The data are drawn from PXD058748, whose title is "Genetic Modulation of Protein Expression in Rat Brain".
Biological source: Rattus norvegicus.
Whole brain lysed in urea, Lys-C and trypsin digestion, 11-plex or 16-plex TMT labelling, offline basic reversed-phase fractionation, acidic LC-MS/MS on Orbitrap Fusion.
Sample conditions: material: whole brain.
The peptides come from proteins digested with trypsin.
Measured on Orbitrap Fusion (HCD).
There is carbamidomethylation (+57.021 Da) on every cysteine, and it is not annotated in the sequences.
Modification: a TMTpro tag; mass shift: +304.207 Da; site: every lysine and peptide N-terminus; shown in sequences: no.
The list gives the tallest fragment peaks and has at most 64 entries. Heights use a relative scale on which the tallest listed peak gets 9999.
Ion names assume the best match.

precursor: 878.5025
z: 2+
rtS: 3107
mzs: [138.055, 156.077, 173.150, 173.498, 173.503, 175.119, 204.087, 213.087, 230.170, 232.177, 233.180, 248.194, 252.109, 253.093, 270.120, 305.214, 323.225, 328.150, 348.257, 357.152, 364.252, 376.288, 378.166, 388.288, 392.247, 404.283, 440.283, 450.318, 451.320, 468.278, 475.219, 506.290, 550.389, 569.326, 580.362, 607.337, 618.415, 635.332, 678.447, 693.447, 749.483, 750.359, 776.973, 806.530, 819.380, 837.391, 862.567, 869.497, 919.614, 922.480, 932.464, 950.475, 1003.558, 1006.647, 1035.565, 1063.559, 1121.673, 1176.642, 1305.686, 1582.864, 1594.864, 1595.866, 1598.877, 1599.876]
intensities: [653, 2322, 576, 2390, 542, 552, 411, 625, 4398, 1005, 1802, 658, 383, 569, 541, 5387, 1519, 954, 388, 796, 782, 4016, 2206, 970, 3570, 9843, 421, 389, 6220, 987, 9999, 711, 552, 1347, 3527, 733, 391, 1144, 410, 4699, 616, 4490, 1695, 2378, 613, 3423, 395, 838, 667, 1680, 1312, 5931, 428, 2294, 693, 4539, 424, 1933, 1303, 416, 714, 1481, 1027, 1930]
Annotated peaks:
- 451.320: y1 +K
- 580.362: y2 +E
- 693.447: y3 +L
- 806.530: y4 +I
- 919.614: y5 +L
- 1006.647: y6 +S
- 1121.673: y7 +D
- 392.247: b1 +S
- 506.290: b2 +N
- 635.332: b3 +E
- 750.359: b4 +D
- 837.391: b5 +S
- 950.475: b6 +L
- 1063.559: b7 +I
- 1176.642: b8 +L
- 1305.686: b9 +E
- 819.380: b5-18
- 932.464: b6-18
- 364.252: a1
- 607.337: a3
- 922.480: a6
- 1035.565: a7
- 869.497: p-18(2+)
- 305.214: intact tag
Proposed sequence: SNEDSLILEK 99%
PTMs: only the fixed ones
Calculated mass: 1754.9911 Da
Share of listed intensity explained: 49%
Bond coverage: 9 of 9
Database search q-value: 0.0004
Species: Rattus norvegicus
Precursor neutral mass: 1754.990 Da
Stretches of unproven order: none